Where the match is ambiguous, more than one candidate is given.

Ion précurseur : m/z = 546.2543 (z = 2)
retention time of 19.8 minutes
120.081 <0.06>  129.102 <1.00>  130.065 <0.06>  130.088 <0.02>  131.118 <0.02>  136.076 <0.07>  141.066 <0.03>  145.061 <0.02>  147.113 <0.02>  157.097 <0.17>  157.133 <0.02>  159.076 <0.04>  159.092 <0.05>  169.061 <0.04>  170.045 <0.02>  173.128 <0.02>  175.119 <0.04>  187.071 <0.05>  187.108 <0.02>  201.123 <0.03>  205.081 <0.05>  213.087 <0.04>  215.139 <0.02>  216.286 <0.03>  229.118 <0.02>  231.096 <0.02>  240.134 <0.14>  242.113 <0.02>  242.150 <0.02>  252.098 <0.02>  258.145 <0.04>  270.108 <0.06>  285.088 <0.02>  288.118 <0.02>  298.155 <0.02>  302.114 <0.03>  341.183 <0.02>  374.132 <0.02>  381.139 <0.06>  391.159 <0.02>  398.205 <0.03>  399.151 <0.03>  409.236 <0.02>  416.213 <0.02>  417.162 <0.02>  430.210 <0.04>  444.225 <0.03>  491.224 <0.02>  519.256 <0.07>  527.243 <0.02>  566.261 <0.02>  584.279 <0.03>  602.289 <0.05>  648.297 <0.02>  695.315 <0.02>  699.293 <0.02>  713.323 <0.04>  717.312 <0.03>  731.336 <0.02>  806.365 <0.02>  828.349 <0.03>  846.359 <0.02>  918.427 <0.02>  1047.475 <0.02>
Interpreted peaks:
ion	m/z
y2+ +DA	205.081
y3+ +W	391.159
y4+ +K	519.256
y5+ +E	648.297
y7+ +GT	806.365
b2+ +GV	157.097
y2-H2O+	187.071
y6-H2O+	731.336
a2+	129.102
a3+	258.145
int GT-H2O	141.066
int GT	159.076
int VE-CO	201.123
int TE-H2O	213.087
int VE	229.118
int TE	231.096
int EGT-H2O	270.108
int EGT	288.118
int WD	302.114
int GTEK	416.213
int EGTE	417.162
int KWD	430.210
int EKW	444.225
imm W	159.092
Proposed sequence: GVEGTEKWDA
Match probability: 0.99
Modifications: none; Bond coverage: 6 of 9; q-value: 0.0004; Peptide ends: one end was not made by the enzyme

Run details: Live conidia washed in ammonium bicarbonate, shaved with trypsin for 5 min, filtered and dried; secreted proteins purified by C4 SPE and digested. Nano-RSLC C18 reversed-phase, Q Exactive Plus/HF, positive mode, Top10 DDA with HCD. Conditions of this sample: organism: Alternaria alternata; material: resting conidia. The digesting enzyme was trypsin.